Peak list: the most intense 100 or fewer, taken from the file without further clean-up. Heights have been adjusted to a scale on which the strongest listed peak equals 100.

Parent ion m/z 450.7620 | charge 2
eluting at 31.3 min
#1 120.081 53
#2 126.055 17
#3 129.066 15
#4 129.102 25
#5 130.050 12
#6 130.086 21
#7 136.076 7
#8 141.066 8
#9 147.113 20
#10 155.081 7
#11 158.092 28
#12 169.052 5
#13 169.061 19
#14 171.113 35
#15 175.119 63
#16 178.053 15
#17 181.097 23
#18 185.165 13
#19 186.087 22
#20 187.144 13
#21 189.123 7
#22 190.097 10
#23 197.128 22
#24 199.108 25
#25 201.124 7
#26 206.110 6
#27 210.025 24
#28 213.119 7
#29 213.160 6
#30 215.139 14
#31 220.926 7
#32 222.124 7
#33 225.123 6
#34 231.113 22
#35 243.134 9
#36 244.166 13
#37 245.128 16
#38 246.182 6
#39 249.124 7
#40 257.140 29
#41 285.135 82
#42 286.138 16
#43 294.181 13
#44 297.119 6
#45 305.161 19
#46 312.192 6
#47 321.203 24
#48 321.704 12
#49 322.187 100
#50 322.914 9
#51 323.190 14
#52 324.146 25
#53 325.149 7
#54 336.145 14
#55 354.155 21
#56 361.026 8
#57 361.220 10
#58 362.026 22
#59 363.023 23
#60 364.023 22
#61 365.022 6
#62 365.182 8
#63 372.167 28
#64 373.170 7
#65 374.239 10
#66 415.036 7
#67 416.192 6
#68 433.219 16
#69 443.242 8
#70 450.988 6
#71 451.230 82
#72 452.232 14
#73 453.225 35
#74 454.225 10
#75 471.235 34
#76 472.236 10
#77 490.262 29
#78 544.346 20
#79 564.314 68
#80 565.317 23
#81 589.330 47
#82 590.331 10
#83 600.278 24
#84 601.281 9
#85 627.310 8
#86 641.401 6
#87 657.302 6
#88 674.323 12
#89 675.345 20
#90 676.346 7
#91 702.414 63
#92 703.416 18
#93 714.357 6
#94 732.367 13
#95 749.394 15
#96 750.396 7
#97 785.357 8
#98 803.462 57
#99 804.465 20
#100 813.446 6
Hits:
1. EVQGLQVK (good, 90%)
Modified residues: none | Formula: C39H69N11O13 | Precursor mass error: +2.0 ppm | Bond coverage: 5 of 7 | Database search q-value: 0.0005 | Taxon: Homo sapiens | Stretches of unproven order: E1-Q3
Ion assignments: 147.113 is y1, 246.182 is y2, 374.239 is y3, 244.166 is y4 2+, 544.346 is y5, 129.102 is y1-H2O, 130.086 is y1-NH3, 201.124 is a2
Probable second peptide in the scan: HFSVEGQLEFR, charge 3, m/z 450.23; its peaks: 175.119 is y1, 285.135 is b2, 322.187 is y2, 372.167 is b3, 451.230 is y3, 471.235 is b4, 564.314 is y4, 600.278 is b5, 657.302 is b6, 749.394 is y6, 785.357 is b7

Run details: Species of origin: Homo sapiens. Recorded for this sample: material: oocyte (single cell); time: metaphase II; treatment: in vitro maturation. Proteins were digested with trypsin. Instrument = Q Exactive HF; fragmentation = HCD.